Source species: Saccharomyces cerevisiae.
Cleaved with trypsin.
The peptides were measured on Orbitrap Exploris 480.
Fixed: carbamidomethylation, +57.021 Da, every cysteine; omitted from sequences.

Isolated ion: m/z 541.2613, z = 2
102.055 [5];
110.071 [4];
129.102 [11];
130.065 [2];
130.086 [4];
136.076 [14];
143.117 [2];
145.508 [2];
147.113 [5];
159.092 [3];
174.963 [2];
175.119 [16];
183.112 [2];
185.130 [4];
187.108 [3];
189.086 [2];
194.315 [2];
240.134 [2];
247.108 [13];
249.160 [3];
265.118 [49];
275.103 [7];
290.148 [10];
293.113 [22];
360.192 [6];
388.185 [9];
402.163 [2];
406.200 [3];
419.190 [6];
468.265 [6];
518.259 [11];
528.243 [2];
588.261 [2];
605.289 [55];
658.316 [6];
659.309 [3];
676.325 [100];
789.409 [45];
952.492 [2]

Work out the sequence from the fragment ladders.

Neutral mass 1080.508 Da (precursor m/z 541.2613, 2+).

y series from the C-terminal end, starting value H2O + H+ (19.018):
y1 175.119: +156.101 = R
y2 290.148: +115.029 = D
y3 419.190: +129.042 = E
y4 518.259: +99.069 = V
y5 605.289: +87.030 = S
y6 676.325: +71.036 = A
y7 789.409: +113.084 = L/I
y8 952.492: +163.083 = Y
Intact peptide (MH+) less the final y ion: 129.02 = E

Reading from the N-terminal end, the b series starts at a proton (1.007):
b2 293.113: +292.106 = tentatively E + Y, order unknown
b3 406.200: +113.087 = L/I

The matched sequence, EYIASVEDR, has a theoretical mass of 1080.509 Da. The mass differences alone cannot distinguish L from I.

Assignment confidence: near certain, 99%
Interpreted peaks: a1 102.055 | imm Y 136.076 | y1 175.119 | int(IA) 185.130 | int(SV) 187.108 | a2 265.118 | b2-H2O 275.103 | y2 290.148 | b2 293.113 | b3-H2O 388.185 | y3-NH3 402.163 | b3 406.200 | y3 419.190 | y4 518.259 | y5-NH3 588.261 | y5 605.289 | y6-H2O 658.316 | y6-NH3 659.309 | y6 676.325 | y7 789.409 | y8 952.492